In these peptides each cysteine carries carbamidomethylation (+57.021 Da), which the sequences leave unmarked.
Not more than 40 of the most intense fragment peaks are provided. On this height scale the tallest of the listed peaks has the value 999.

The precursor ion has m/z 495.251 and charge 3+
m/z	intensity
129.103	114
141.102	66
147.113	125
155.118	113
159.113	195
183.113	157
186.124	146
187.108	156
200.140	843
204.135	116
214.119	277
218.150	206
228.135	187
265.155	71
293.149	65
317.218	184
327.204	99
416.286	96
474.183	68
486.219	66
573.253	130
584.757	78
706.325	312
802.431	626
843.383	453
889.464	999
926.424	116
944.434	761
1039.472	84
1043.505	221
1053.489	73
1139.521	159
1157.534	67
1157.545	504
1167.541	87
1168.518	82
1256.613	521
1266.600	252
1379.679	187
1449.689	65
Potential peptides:
1. NLVNVTHTEEEAK - confident
Modified residues: none
Formula: C62H102N18O24
Share of listed intensity explained: 56%
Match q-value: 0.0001
Marked peaks:
129.103	114	y(1)-H2O
141.102	66	?
147.113	125	y(1)
155.118	113	?
159.113	195	?
183.113	157	?
186.124	146	int VN-CO
187.108	156	?
200.140	843	a(2)
204.135	116	?
214.119	277	int VN
218.150	206	y(2)
228.135	187	b(2)
265.155	71	?
293.149	65	?
317.218	184	?
327.204	99	b(3)
416.286	96	?
474.183	68	?
486.219	66	?
573.253	130	?
584.757	78	?
706.325	312	y(6)
802.431	626	?
843.383	453	y(7)
889.464	999	?
926.424	116	y(8)-H2O
944.434	761	y(8)
1039.472	84	?
1043.505	221	y(9)
1053.489	73	?
1139.521	159	?
1157.534	67	?
1157.545	504	y(10)
1167.541	87	?
1168.518	82	?
1256.613	521	y(11)
1266.600	252	b(11)
1379.679	187	?
1449.689	65	?

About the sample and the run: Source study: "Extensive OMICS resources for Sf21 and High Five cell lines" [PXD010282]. The study's record names Spodoptera frugiperda and Trichoplusia ni. The sample: strain: High Five; material: cells; extract: tryptic peptides, high pH reversed-phase prefractionated; method: MaxQuant Andromeda peak list, HCD FTMS. Proteolysis was carried out with trypsin. Charge deconvolution was applied to those fragments whose charge was readable.